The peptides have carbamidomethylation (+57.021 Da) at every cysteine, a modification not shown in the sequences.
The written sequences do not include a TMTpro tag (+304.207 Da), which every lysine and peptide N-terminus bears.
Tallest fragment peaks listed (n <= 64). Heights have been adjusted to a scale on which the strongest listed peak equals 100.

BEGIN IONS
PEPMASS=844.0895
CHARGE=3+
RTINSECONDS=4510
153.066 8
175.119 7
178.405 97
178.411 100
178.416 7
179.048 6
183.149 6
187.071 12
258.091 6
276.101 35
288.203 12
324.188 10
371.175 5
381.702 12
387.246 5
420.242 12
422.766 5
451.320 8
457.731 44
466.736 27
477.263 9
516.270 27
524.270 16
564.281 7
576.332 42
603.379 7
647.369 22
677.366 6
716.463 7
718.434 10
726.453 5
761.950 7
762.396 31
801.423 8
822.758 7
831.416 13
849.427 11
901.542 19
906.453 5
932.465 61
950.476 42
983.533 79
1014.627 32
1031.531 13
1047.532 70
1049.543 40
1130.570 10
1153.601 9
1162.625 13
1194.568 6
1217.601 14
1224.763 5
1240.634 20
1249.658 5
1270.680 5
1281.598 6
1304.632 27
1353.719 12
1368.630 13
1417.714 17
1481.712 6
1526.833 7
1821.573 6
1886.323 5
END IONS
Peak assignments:
* 175.119 = y1
* 288.203 = y2
* 564.281 = y4
* 677.366 = y5
* 1047.532 = y8
* 524.270 = y8^2
* 1194.568 = y9
* 1281.598 = y10
* 1368.630 = y11
* 1481.712 = y12
* 420.242 = b1
* 477.263 = b2
* 576.332 = b3
* 647.369 = b4
* 762.396 = b5
* 849.427 = b6
* 950.476 = b7
* 1049.543 = b8
* 1162.625 = b9
* 1249.658 = b10
* 726.453 = y6-64
* 466.736 = y7-18^2
* 983.533 = y8-64
* 1130.570 = y9-64
* 1217.601 = y10-64
* 1304.632 = y11-64
* 1417.714 = y12-64
* 831.416 = b6-18
* 932.465 = b7-18
* 1031.531 = b8-18
* 822.758 = precursor-64^3
* 187.071 = internal AD
* 258.091 = internal PC
* 371.175 = internal PCL
Possible identities:
  DGVADSTVISSM[Oxidation]PCLLM[Oxidation]ELR	very high
Calculated mass: 2529.2449 Da | Error: +0.7 ppm | Bonds covered: 16 of 19 | Organism: Homo sapiens | Neutral mass: 2529.247 Da | Residues the ladder does not order: P13-L15, M17-E18

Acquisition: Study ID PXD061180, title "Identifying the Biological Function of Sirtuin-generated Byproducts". The analysed material came from Homo sapiens. Conditions of this sample: strain: HCT116; material: cell lysate; extract: soluble fraction after 48-58 °C heat gradient; multiplexed treatments: water control, O-acetyl-ADP-ribose, ADP-ribose, nicotinamide, NAD, AMP (1 mM each). Enzymatic digestion was performed using trypsin. Mass spectrometer: Orbitrap Fusion Lumos. Fragmentation method: HCD.